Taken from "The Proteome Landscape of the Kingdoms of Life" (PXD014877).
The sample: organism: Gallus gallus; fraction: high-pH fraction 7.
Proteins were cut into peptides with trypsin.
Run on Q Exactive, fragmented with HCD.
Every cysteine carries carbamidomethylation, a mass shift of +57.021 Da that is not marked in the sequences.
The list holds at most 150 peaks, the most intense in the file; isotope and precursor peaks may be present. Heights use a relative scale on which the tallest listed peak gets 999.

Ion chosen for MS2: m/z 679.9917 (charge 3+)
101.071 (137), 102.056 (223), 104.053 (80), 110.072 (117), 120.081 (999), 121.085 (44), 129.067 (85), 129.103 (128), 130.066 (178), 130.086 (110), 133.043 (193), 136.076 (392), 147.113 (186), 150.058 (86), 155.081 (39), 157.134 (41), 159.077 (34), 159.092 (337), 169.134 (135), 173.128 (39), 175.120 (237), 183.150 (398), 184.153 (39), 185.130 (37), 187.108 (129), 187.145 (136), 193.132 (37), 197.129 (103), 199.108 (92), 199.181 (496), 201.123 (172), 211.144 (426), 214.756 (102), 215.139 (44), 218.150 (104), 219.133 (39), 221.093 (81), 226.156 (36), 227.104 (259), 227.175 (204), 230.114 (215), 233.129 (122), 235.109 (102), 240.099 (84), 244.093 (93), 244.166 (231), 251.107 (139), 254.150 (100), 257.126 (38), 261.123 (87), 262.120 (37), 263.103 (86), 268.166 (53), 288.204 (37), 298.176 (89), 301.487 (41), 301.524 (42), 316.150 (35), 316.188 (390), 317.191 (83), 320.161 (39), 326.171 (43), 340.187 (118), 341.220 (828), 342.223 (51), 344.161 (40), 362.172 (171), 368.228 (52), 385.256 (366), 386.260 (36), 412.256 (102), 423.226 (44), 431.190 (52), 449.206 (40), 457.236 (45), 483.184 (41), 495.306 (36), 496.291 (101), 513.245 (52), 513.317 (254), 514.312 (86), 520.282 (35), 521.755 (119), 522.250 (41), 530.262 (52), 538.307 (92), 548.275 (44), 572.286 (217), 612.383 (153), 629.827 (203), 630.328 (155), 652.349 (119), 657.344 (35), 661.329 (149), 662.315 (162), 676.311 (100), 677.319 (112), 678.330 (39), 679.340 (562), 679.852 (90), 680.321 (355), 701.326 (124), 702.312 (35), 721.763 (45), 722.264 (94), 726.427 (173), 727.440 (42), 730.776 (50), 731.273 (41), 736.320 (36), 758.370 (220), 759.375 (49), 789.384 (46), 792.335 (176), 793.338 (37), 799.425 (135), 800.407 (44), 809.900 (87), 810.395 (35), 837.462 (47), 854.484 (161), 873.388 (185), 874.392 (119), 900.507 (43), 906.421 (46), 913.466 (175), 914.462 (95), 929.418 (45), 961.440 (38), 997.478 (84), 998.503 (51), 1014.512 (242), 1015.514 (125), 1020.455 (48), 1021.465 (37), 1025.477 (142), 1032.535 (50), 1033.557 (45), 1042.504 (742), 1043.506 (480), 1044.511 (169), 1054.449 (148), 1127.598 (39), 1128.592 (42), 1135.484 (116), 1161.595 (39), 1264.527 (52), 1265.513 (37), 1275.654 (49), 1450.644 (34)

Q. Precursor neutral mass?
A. (m/z − 1.00728) × 3 = 2036.953 Da.

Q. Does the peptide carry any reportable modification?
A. No, none to report.

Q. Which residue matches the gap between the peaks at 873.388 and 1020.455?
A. The gap equals 147.067 and corresponds to phenylalanine (F), which has a residue mass of 147.068.

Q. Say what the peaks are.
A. y1 147.113, y2 244.166, y3 341.220, y4 412.256, y5 572.286, y6 758.370, y7 873.388, y8 1020.455, y9 1135.484, y10 1264.527, y12 1450.644, b2 227.175, y1-H2O 129.103, y1-NH3 130.086, y2-H2O 226.156, a2 199.181, internal SVE 316.150, internal PYT-H2O 344.161, internal PYT 362.172, internal PYTS 449.206, internal PYTSV 548.275, imm. E 102.056, imm. F 120.081, imm. C(cam) 133.043, imm. Y 136.076, imm. W 159.092, imm. F isotope 121.085, y3 isotope 342.223, y6 isotope 759.375, y7 isotope 874.392, y8 isotope 1021.465

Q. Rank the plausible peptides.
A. LIPYTSVEDFDWCAPPK
Estimated probability: 0.99

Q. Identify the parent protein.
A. Structural maintenance of chromosomes flexible hinge domain-containing protein 1 (SMCHD1, A0A8V0X257, Gallus gallus), residues 478 to 494; the same sequence is also encoded elsewhere (other genes: 8).